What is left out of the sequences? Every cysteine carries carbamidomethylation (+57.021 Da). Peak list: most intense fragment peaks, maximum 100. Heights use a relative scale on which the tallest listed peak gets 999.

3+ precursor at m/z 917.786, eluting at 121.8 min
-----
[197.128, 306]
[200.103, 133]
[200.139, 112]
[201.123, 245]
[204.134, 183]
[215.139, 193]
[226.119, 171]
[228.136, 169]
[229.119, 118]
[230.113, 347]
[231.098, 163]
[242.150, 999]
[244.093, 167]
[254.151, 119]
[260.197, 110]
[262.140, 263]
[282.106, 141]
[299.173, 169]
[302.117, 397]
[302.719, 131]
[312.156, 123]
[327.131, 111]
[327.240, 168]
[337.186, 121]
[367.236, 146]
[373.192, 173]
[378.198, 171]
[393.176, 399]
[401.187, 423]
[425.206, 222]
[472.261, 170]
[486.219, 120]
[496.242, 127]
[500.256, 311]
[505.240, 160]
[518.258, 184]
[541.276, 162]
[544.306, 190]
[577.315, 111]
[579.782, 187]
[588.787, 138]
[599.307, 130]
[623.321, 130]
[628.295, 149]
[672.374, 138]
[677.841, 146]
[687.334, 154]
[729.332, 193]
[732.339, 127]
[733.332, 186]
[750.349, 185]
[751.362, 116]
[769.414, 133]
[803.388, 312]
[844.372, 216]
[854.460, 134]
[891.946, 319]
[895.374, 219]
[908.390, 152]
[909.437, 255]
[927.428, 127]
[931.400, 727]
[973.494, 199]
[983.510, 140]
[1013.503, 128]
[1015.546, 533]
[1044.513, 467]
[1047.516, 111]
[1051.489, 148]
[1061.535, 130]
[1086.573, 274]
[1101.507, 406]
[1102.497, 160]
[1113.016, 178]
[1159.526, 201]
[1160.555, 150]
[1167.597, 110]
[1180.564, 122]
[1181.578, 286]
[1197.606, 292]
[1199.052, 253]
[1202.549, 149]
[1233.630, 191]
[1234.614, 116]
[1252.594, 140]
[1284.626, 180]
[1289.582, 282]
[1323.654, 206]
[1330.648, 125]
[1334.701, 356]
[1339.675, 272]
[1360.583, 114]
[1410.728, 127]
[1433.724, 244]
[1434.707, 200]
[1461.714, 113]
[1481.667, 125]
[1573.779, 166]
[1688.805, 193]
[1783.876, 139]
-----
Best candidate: VAAIGDGGNDVSMIQAAHAGIGIDANEGK
Confidence: 0.90
Calculated monoisotopic mass: 2750.3294 Da
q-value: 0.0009
Neutral mass: 2750.336 Da
Residues the ladder does not order: V1-A3, G5-D6, G7-V11, S12-Q15, G20-I21, G22-D24, A25-E27, G28-K29
Peak labels:
* 242.150 = b3
* 1044.513 = y11
* 891.946 = y18++
* 803.388 = y8
* 500.256 = y5-H2O
* 1181.578 = y12
* 909.437 = b20-H2O++
* 1199.052 = y25++
* 1433.724 = y15-H2O
* 1323.654 = y14
* 1434.707 = y15-NH3
* 973.494 = y10
* 729.332 = y7-NH3
* 518.258 = y5
* 204.134 = y2
* 1113.016 = y23++
* 373.192 = MIQ internal
* 299.173 = AGIG internal
* 228.136 = GIG internal
* 623.321 = b8-H2O
* 1234.614 = y13-H2O
* 1047.516 = y21-NH3++

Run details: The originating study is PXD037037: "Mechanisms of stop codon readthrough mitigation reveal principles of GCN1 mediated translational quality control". Species in the dataset: Caenorhabditis elegans and Homo sapiens. Digestion was done with trypsin. The instrument in this experiment was Q Exactive HF; ions were fragmented by HCD.